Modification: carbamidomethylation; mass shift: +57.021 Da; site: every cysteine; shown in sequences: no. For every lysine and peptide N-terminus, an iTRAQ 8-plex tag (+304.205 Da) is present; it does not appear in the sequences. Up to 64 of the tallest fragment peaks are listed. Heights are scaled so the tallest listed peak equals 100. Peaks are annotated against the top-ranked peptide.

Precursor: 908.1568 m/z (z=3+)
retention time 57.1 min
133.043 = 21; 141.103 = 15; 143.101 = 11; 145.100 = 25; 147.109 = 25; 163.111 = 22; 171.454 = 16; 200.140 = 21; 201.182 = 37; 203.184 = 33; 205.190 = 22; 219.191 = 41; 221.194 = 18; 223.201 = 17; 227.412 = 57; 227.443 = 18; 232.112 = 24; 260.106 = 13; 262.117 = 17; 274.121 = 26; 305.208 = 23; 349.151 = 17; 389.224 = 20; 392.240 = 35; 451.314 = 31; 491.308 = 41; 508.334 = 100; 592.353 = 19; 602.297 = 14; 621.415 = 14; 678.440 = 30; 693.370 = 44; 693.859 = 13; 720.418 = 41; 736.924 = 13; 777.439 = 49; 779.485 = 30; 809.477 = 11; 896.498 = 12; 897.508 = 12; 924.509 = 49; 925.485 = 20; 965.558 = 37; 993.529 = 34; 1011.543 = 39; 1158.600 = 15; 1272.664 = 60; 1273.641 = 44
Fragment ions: y1 451.314, y2 508.334, y3 621.415, y4 678.440, y5 779.485, y7 965.558, b1 392.240, b2 491.308, b3 592.353, b4 720.418, b5 777.439, b6 924.509, b7 1011.543, b8 1158.600, b9 1272.664, b7-H2O 993.529, internal CV 260.106, internal FN 262.117, internal LC 274.121, imm C(cam) 133.043, cleaved tag 305.208
Proposed peptide: SVTQGFSFNILCVGETGIGK
ID confidence: secure, 99%
Next best: none
Molecular formula: C107[13C]14H196N30[15N]2O36S
Precursor error: -5.0 ppm
Share of listed intensity explained: 54%
Bonds covered: 15 of 19
Residues whose order the peaks leave open: I10-V13, G14-E15

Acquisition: Sampled organism(s): Capra hircus. Experimental condition: strain: Anhui white goat; material: ovary; itraq mix: prepubertal and pubertal ovaries. Cleavage enzyme: trypsin. Which instrument? Q Exactive HF.